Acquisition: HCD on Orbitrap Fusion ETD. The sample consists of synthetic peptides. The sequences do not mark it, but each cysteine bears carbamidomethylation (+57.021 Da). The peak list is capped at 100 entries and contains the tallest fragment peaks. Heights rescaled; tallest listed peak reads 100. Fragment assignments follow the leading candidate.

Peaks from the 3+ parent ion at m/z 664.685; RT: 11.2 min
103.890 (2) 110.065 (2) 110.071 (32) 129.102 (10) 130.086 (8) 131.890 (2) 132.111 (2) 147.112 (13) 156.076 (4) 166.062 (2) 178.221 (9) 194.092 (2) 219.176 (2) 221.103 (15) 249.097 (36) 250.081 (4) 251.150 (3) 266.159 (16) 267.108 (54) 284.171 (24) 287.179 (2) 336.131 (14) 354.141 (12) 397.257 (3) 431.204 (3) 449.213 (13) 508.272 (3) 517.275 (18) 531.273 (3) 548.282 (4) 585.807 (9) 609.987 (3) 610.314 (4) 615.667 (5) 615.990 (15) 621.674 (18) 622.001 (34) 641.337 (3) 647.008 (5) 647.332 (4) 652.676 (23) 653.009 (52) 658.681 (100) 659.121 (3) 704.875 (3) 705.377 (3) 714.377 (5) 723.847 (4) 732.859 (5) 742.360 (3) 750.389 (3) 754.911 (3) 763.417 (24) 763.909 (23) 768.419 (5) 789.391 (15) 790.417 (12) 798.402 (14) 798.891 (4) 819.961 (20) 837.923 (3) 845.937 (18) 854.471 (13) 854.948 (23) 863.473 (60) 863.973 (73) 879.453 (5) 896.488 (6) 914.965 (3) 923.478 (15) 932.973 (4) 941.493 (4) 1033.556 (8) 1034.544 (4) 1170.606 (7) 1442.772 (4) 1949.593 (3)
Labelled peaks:
mz,ion
658.68,precursor-H2O+++
863.97,y14++ M+1
863.47,y14++
267.11,b2
249.10,b2-H2O
622.00,y15+++ M+1
110.07,H immonium
284.17,y2
763.42,y12++
854.95,b14++
763.91,y12++ M+1
819.96,y13++
517.28,y8++
621.67,y15+++
845.94,b14-H2O++
266.16,y2-H2O
923.48,b15++
789.39,b13-H2O++
336.13,b3-H2O
798.40,b13++
854.47,y14-H2O++
147.11,y1
449.21,b4-H2O
354.14,b3
129.10,y1-H2O
585.81,y9++
1033.56,y8
130.09,y1-NH3
1170.61,y9
896.49,y7
732.86,b12-H2O++
879.45,y7-NH3
768.42,y6
1034.54,y8 M+1
548.28,b5-H2O
941.49,b8-H2O
798.89,b13++ M+1
641.34,y10-NH3++
754.91,y12-NH3++
397.26,y3
705.38,y11-NH3++
704.88,y11-H2O++
251.15,internal-IH
914.97,b15-NH3++
531.27,internal-QKHH
508.27,y8-H2O++
Best hit: EHSIVQKHHQEEIIHK (confidence 0.99)
Formula: C87H138N28O26; Theoretical neutral mass: 1991.0337 Da; Matched intensity: 79%; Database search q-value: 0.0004; Precursor neutral mass: 1991.033 Da